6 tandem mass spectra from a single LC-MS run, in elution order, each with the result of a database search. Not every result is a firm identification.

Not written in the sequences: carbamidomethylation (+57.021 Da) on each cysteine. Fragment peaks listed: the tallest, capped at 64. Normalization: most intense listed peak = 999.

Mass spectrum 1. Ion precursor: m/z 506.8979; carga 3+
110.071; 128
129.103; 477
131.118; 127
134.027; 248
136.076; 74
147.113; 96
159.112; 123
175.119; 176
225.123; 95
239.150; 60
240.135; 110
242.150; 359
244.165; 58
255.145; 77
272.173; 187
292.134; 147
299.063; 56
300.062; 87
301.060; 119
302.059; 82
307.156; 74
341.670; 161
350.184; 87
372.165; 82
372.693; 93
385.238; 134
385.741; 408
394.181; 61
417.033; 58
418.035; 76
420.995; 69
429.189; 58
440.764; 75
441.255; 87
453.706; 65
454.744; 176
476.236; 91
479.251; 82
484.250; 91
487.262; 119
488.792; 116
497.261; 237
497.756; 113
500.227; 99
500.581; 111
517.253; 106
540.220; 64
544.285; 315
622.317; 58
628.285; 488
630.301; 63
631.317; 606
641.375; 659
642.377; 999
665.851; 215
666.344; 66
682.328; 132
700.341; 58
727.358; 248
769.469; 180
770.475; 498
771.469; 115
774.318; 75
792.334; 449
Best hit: AYHGAQVCSGTNPR with an M+1 precursor
Confidence: 0.85
Modified residues: only the fixed ones
Explained intensity: 25%
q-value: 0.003
Measured neutral mass: 1517.672 Da (M+1 peak)
Residues the ladder does not order: A1-H3, T11-N12
Fragment assignments:
110.071; 128 = imm(H)
129.103; 477 = none
131.118; 127 = none
134.027; 248 = none
136.076; 74 = imm(Y)
147.113; 96 = none
159.112; 123 = none
175.119; 176 = y1
225.123; 95 = none
239.150; 60 = none
240.135; 110 = none
242.150; 359 = none
244.165; 58 = none
255.145; 77 = y2-NH3
272.173; 187 = y2
292.134; 147 = none
299.063; 56 = none
300.062; 87 = none
301.060; 119 = none
302.059; 82 = none
307.156; 74 = y6-H2O 2+
341.670; 161 = none
350.184; 87 = none
372.165; 82 = b3
372.693; 93 = none
385.238; 134 = none
385.741; 408 = none
394.181; 61 = none
417.033; 58 = none
418.035; 76 = none
420.995; 69 = none
429.189; 58 = b4
440.764; 75 = none
441.255; 87 = none
453.706; 65 = none
454.744; 176 = none
476.236; 91 = none
479.251; 82 = none
484.250; 91 = none
487.262; 119 = y4
488.792; 116 = none
497.261; 237 = none
497.756; 113 = none
500.227; 99 = b5
500.581; 111 = none
517.253; 106 = none
540.220; 64 = none
544.285; 315 = y5
622.317; 58 = none
628.285; 488 = b6
630.301; 63 = none
631.317; 606 = y6
641.375; 659 = none
642.377; 999 = none
665.851; 215 = none
666.344; 66 = none
682.328; 132 = none
700.341; 58 = none
727.358; 248 = b7
769.469; 180 = none
770.475; 498 = none
771.469; 115 = none
774.318; 75 = y7-NH3
792.334; 449 = none

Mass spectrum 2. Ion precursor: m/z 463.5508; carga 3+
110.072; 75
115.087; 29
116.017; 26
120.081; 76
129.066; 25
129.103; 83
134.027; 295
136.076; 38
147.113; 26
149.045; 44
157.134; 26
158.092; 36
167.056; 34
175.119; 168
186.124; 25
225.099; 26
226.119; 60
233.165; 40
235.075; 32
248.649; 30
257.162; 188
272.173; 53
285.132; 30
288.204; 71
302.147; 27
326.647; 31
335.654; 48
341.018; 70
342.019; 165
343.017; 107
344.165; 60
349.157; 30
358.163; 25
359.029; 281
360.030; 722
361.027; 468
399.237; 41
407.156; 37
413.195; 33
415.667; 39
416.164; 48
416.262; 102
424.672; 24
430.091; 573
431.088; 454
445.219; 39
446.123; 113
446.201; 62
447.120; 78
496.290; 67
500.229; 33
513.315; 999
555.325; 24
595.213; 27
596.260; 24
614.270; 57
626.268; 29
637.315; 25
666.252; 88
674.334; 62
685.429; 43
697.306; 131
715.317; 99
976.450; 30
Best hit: AGFHSNTCPQLR with an M+1 precursor
Confidence: 0.60
Lower-ranked matches: AGFHSNTCPQ[Deamidated]LR (confidence 0.20)
Deamidation and a 13C precursor both add about 1 Da.
Measured neutral mass: 1387.631 Da (M+1 peak)
Fragment assignments, assuming the first:
110.072; 75 = imm(H)
115.087; 29 = none
116.017; 26 = none
120.081; 76 = imm(F)
129.066; 25 = b2
129.103; 83 = none
134.027; 295 = none
136.076; 38 = none
147.113; 26 = none
149.045; 44 = none
157.134; 26 = none
158.092; 36 = y1-NH3
167.056; 34 = none
175.119; 168 = y1
186.124; 25 = none
225.099; 26 = none
226.119; 60 = none
233.165; 40 = none
235.075; 32 = none
248.649; 30 = y4-NH3 2+
257.162; 188 = y4 2+
272.173; 53 = none
285.132; 30 = none
288.204; 71 = y2
302.147; 27 = none
326.647; 31 = none
335.654; 48 = none
341.018; 70 = none
342.019; 165 = none
343.017; 107 = none
344.165; 60 = none
349.157; 30 = b7-H2O 2+
358.163; 25 = b7 2+
359.029; 281 = none
360.030; 722 = none
361.027; 468 = none
399.237; 41 = y3-NH3
407.156; 37 = none
413.195; 33 = b4
415.667; 39 = none
416.164; 48 = none
416.262; 102 = y3
424.672; 24 = none
430.091; 573 = none
431.088; 454 = none
445.219; 39 = none
446.123; 113 = none
446.201; 62 = none
447.120; 78 = none
496.290; 67 = y4-NH3
500.229; 33 = b5
513.315; 999 = y4
555.325; 24 = none
595.213; 27 = none
596.260; 24 = b6-H2O
614.270; 57 = b6
626.268; 29 = none
637.315; 25 = none
666.252; 88 = none
674.334; 62 = none
685.429; 43 = none
697.306; 131 = b7-H2O
715.317; 99 = b7
976.450; 30 = none

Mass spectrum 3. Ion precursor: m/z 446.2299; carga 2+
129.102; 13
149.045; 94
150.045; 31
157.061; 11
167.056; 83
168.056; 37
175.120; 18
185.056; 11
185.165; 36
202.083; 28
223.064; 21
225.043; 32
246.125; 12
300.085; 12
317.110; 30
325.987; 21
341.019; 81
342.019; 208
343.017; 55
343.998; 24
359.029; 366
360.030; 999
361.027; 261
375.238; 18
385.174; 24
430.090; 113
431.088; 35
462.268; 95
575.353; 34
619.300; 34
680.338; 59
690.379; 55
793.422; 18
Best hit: SNDLSSLR
Confidence: 0.85
Modified residues: none
Explained intensity: 10%
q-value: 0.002
Measured neutral mass: 890.445 Da
Residues the ladder does not order: S1-N2, S6-L7
Fragment assignments:
129.102; 13 = none
149.045; 94 = none
150.045; 31 = none
157.061; 11 = none
167.056; 83 = none
168.056; 37 = none
175.120; 18 = y1
185.056; 11 = b2-NH3
185.165; 36 = none
202.083; 28 = b2
223.064; 21 = none
225.043; 32 = none
246.125; 12 = none
300.085; 12 = b3-NH3
317.110; 30 = b3
325.987; 21 = none
341.019; 81 = none
342.019; 208 = none
343.017; 55 = none
343.998; 24 = none
359.029; 366 = none
360.030; 999 = none
361.027; 261 = none
375.238; 18 = y3
385.174; 24 = none
430.090; 113 = none
431.088; 35 = none
462.268; 95 = y4
575.353; 34 = y5
619.300; 34 = none
680.338; 59 = none
690.379; 55 = y6
793.422; 18 = none

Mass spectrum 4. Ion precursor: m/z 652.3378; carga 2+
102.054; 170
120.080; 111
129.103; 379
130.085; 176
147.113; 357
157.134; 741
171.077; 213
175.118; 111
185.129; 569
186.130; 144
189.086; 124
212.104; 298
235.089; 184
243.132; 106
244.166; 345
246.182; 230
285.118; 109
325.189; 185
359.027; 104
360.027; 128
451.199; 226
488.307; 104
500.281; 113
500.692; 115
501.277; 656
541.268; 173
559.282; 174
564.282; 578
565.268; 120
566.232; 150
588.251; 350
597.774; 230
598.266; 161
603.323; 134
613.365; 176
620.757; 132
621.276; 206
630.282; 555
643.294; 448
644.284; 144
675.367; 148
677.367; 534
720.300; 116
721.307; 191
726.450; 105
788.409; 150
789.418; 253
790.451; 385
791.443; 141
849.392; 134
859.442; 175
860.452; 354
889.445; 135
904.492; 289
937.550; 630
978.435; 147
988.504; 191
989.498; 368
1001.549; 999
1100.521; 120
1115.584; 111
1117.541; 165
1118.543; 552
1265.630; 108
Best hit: STNPNLLLM[Oxidation]ER
Confidence: 0.99
Modified residues: oxidation on M9
Explained intensity: 35%
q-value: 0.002
Measured neutral mass: 1302.661 Da
Residues the ladder does not order: S1-T2, M9-E10
Fragment assignments:
102.054; 170 = imm(E)
120.080; 111 = none
129.103; 379 = none
130.085; 176 = none
147.113; 357 = none
157.134; 741 = none
171.077; 213 = b2-H2O
175.118; 111 = y1
185.129; 569 = none
186.130; 144 = none
189.086; 124 = b2
212.104; 298 = none
235.089; 184 = none
243.132; 106 = none
244.166; 345 = none
246.182; 230 = none
285.118; 109 = b3-H2O
325.189; 185 = internal-PNL
359.027; 104 = none
360.027; 128 = none
451.199; 226 = y3
488.307; 104 = none
500.281; 113 = y4-CH4SO
500.692; 115 = none
501.277; 656 = y8 2+
541.268; 173 = none
559.282; 174 = none
564.282; 578 = y4
565.268; 120 = none
566.232; 150 = none
588.251; 350 = none
597.774; 230 = none
598.266; 161 = none
603.323; 134 = none
613.365; 176 = y5-CH4SO
620.757; 132 = none
621.276; 206 = none
630.282; 555 = none
643.294; 448 = none
644.284; 144 = none
675.367; 148 = none
677.367; 534 = y5
720.300; 116 = none
721.307; 191 = none
726.450; 105 = y6-CH4SO
788.409; 150 = none
789.418; 253 = none
790.451; 385 = y6
791.443; 141 = none
849.392; 134 = none
859.442; 175 = none
860.452; 354 = none
889.445; 135 = none
904.492; 289 = y7
937.550; 630 = y8-CH4SO
978.435; 147 = none
988.504; 191 = none
989.498; 368 = none
1001.549; 999 = y8
1100.521; 120 = none
1115.584; 111 = y9
1117.541; 165 = none
1118.543; 552 = none
1265.630; 108 = none

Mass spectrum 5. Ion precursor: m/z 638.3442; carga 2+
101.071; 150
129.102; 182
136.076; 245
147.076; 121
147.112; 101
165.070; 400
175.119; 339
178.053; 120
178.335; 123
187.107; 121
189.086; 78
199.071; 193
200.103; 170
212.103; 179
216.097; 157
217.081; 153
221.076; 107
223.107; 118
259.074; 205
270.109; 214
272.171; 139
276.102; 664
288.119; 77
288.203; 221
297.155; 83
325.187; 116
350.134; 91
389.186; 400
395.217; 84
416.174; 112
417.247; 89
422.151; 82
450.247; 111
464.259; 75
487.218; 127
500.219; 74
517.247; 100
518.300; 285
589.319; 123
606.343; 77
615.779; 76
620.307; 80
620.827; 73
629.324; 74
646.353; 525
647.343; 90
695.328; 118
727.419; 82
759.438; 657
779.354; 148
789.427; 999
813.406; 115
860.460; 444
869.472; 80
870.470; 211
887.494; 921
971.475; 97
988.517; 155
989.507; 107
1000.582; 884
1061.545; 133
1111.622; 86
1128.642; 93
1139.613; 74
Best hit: M[Oxidation]QLQLQTELR
Confidence: 0.90
Modified residues: oxidation on M1
Explained intensity: 49%
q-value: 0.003
Measured neutral mass: 1274.674 Da
Residues the ladder does not order: none
Fragment assignments:
101.071; 150 = imm(Q)
129.102; 182 = none
136.076; 245 = none
147.076; 121 = none
147.112; 101 = none
165.070; 400 = none
175.119; 339 = y1
178.053; 120 = none
178.335; 123 = none
187.107; 121 = none
189.086; 78 = none
199.071; 193 = none
200.103; 170 = none
212.103; 179 = b2-CH4SO
216.097; 157 = none
217.081; 153 = none
221.076; 107 = none
223.107; 118 = none
259.074; 205 = b2-NH3
270.109; 214 = none
272.171; 139 = none
276.102; 664 = b2
288.119; 77 = none
288.203; 221 = y2
297.155; 83 = none
325.187; 116 = b3-CH4SO
350.134; 91 = none
389.186; 400 = b3
395.217; 84 = none
416.174; 112 = none
417.247; 89 = y3
422.151; 82 = none
450.247; 111 = none
464.259; 75 = none
487.218; 127 = none
500.219; 74 = b4-NH3
517.247; 100 = b4
518.300; 285 = y4
589.319; 123 = none
606.343; 77 = precursor-CH4SO 2+
615.779; 76 = none
620.307; 80 = none
620.827; 73 = none
629.324; 74 = none
646.353; 525 = y5
647.343; 90 = none
695.328; 118 = none
727.419; 82 = none
759.438; 657 = y6
779.354; 148 = none
789.427; 999 = none
813.406; 115 = none
860.460; 444 = none
869.472; 80 = none
870.470; 211 = y7-NH3
887.494; 921 = y7
971.475; 97 = none
988.517; 155 = none
989.507; 107 = none
1000.582; 884 = y8
1061.545; 133 = none
1111.622; 86 = y9-NH3
1128.642; 93 = y9
1139.613; 74 = none

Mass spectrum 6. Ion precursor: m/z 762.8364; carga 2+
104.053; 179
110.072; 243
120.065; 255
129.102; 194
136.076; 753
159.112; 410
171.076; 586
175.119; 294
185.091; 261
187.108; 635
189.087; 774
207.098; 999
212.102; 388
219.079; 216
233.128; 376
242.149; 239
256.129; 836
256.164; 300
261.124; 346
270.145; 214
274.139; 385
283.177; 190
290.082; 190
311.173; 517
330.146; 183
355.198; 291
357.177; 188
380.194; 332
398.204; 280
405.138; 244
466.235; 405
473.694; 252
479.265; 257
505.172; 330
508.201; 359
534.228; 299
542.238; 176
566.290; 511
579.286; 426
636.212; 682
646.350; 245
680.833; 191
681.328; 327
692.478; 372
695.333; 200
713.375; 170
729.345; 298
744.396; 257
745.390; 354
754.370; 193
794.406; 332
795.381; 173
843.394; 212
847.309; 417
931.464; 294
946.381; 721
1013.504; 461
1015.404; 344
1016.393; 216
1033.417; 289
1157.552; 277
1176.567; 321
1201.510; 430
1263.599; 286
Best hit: MSGECAPNVSVSVST
Confidence: 0.99
Modified residues: only the fixed ones
Explained intensity: 35%
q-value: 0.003
Measured neutral mass: 1523.658 Da
Residues the ladder does not order: M1-S2, G3-E4, C5-A6, P7-N8, V11-V13
Fragment assignments:
104.053; 179 = imm(M)
110.072; 243 = none
120.065; 255 = y1
129.102; 194 = none
136.076; 753 = none
159.112; 410 = none
171.076; 586 = none
175.119; 294 = none
185.091; 261 = none
187.108; 635 = none
189.087; 774 = y2-H2O
207.098; 999 = y2
212.102; 388 = none
219.079; 216 = b2
233.128; 376 = none
242.149; 239 = none
256.129; 836 = internal-SVS-H2O
256.164; 300 = none
261.124; 346 = none
270.145; 214 = none
274.139; 385 = internal-SVS
283.177; 190 = none
290.082; 190 = none
311.173; 517 = internal-PNV
330.146; 183 = none
355.198; 291 = none
357.177; 188 = none
380.194; 332 = none
398.204; 280 = internal-PNVS
405.138; 244 = b4
466.235; 405 = none
473.694; 252 = none
479.265; 257 = none
505.172; 330 = none
508.201; 359 = none
534.228; 299 = none
542.238; 176 = none
566.290; 511 = none
579.286; 426 = none
636.212; 682 = b6
646.350; 245 = none
680.833; 191 = none
681.328; 327 = none
692.478; 372 = none
695.333; 200 = none
713.375; 170 = none
729.345; 298 = none
744.396; 257 = none
745.390; 354 = none
754.370; 193 = none
794.406; 332 = none
795.381; 173 = none
843.394; 212 = none
847.309; 417 = b8
931.464; 294 = none
946.381; 721 = b9
1013.504; 461 = none
1015.404; 344 = b10-H2O
1016.393; 216 = b10-NH3
1033.417; 289 = b10
1157.552; 277 = none
1176.567; 321 = none
1201.510; 430 = b12-H2O
1263.599; 286 = none

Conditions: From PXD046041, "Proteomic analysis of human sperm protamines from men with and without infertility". The sample analysed here came from Homo sapiens. Hypotonic sperm lysis, reduction/alkylation, HCl acid extraction and TCA precipitation of protamines; SDS-PAGE protamine 1/2 bands digested with trypsin, chymotrypsin or elastase; nanoLC C18 30 min gradient, Orbitrap Fusion Lumos data-dependent MS/MS. Sample conditions: material: sperm; extract: acid-extracted protamines, gel bands of protamine 1 and 2. The sample was digested using trypsin. The instrument was Orbitrap Fusion Lumos.